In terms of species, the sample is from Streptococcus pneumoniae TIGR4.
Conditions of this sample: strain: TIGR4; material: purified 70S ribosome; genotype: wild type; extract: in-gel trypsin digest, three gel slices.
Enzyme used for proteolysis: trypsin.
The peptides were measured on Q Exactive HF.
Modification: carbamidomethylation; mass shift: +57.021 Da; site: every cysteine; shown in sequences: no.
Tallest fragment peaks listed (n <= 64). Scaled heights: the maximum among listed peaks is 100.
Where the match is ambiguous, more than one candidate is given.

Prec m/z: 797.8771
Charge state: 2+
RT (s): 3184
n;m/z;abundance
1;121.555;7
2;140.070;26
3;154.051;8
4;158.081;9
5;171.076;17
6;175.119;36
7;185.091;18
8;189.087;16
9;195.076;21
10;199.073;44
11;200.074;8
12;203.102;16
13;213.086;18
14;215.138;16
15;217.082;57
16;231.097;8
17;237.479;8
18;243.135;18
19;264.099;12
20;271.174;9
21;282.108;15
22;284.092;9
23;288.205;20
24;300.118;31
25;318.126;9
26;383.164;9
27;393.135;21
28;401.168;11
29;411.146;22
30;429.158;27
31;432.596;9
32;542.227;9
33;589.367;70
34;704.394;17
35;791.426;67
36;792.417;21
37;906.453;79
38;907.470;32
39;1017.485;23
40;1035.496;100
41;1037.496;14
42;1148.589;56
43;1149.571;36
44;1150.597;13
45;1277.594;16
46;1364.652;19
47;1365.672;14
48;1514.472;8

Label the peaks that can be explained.
internal TS-H2O at 171.076, y1 at 175.119, internal TS at 189.087, internal SE-H2O at 199.073, internal SE-H2O M+1 at 200.074, a2 at 203.102, b2-H2O at 213.086, internal TI at 215.138, internal SE at 217.082, b2 at 231.097, internal EL at 243.135, y2-NH3 at 271.174, y2 at 288.205, b3-H2O at 300.118, b3 at 318.126, b4-H2O at 429.158, y5 at 589.367, y6 at 704.394, y7 at 791.426, y8 at 906.453, y9-H2O at 1017.485, y9 at 1035.496, y10 at 1148.589, y12 at 1364.652

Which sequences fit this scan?
ETSELEDSDSTILR
Posterior probability: 0.99
Close rivals: nothing close

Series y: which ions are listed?
y1, y2, y5, y6, y7, y8, y9, y10 and y12.

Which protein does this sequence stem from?
Penicillin-binding protein 2a (pbp2a, Q8DNB6), residues 17 to 30.